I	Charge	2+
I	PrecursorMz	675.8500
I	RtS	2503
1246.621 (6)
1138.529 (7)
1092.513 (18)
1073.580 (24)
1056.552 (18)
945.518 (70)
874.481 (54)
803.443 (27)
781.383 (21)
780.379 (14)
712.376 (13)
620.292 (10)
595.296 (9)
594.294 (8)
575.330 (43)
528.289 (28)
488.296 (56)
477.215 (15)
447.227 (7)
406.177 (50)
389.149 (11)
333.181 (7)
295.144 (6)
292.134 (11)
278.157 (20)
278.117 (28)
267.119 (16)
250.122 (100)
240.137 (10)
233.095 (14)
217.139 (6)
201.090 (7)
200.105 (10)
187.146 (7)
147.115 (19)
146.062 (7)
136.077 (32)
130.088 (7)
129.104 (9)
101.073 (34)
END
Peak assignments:
y1: 147.115
y2: 278.157
y4: 488.296
y5: 575.330
y7: 803.443
y8: 874.481
y9: 945.518
y10: 1073.580
b2: 278.117
b3: 406.177
b4: 477.215
y1-H2O: 129.104
y1-NH3: 130.088
y10-NH3: 1056.552
y10-H2O(2+): 528.289
b3-NH3: 389.149
a2: 250.122
QA internal: 200.105
AE internal: 201.090
YQ internal: 292.134
imm(Q): 101.073
imm(Y): 136.077
ID: NYQAAEVSPIMK (99%)
Modified residues: none
Formula: C59H95N15O19S
Intensity explained: 79%
Cleavages seen: 8 of 11
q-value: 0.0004
Order taken from the database: N1-Y2, E6-V7, P9-I10

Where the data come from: The sample: material: bacterial cells; medium: meat simulation medium; time: exponential growth phase. Peptides were produced with trypsin as the protease. Spectra were recorded on Q Exactive HF-X using HCD fragmentation.